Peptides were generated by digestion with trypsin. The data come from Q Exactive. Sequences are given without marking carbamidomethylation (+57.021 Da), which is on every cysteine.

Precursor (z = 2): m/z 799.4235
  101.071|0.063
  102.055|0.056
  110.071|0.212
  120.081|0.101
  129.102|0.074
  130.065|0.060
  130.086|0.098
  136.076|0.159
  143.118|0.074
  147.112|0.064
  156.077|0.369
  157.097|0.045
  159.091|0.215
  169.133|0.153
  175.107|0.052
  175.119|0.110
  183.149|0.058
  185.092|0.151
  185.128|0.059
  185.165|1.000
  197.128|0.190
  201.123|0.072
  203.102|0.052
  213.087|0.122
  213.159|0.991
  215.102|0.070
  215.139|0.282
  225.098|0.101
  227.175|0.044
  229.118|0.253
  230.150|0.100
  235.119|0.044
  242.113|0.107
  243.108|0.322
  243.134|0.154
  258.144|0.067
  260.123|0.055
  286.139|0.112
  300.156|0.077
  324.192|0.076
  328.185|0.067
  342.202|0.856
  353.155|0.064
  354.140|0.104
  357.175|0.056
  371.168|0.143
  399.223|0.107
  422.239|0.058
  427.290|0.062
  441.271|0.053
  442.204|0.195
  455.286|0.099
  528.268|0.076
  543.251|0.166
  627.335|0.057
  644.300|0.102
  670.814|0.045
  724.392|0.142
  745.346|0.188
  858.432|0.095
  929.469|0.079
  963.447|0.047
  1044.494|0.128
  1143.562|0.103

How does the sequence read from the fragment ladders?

The uncharged mass of the precursor at m/z 799.4235 (2+) is 1596.832 Da.

The y ions, taken from the C-terminus, build up from water plus a proton (19.018):
y1 156.077: +137.059 = H
y2 243.108: +87.031 = S
y3 371.168: +128.060 = Q
y4 442.204: +71.036 = A
y5 543.251: +101.047 = T
y6 644.300: +101.049 = T
y7 745.346: +101.046 = T
y8 858.432: +113.086 = L/I
y9 929.469: +71.037 = A
y10 1044.494: +115.025 = D
y11 1143.562: +99.068 = V
From the last y ion to the whole peptide (MH+): 454.28 = a stretch that the mass alone does not identify

We read the b series from the N-terminus, starting from a proton (1.007):
b2 213.159: +212.152 = a gap that may be L/I + V (this step gives no order)
b3 342.202: +129.043 = E
b4 455.286: +113.084 = L/I

Reading, N- to C-terminus: [gap 212.152]ELVDALTTTAQSH (unresolved stretches are given as masses). L stands for leucine or isoleucine, which have the same mass.

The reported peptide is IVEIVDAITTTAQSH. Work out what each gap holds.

The gap of 212.152 is IV, calculated 212.152.
Whole peptide: calculated 1596.836 Da, measured 1596.832.

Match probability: 0.99
What each peak is:
* 101.071 = Imm-Q
* 102.055 = Imm-E
* 110.071 = Imm-H
* 156.077 = y1
* 175.107 = int(TT-CO)
* 185.092 = int(TT-H2O)
* 185.128 = int(AI)
* 185.165 = a2
* 197.128 = int(IT-H2O)
* 201.123 = int(VE-CO)
* 203.102 = int(TT)
* 213.159 = b2
* 215.102 = int(VD)
* 215.139 = int(IT)
* 225.098 = y2-H2O
* 229.118 = int(VE)
* 243.108 = y2
* 243.134 = int(EI)
* 286.139 = int(VDA)
* 300.156 = int(DAI)
* 324.192 = b3-H2O
* 328.185 = int(IVD)
* 342.202 = b3
* 353.155 = y3-H2O
* 354.140 = y3-NH3
* 371.168 = y3
* 399.223 = int(IVDA)
* 427.290 = a4
* 441.271 = int(VEIV)
* 442.204 = y4
* 455.286 = b4
* 543.251 = y5
* 644.300 = y6
* 745.346 = y7
* 858.432 = y8
* 929.469 = y9
* 1044.494 = y10
* 1143.562 = y11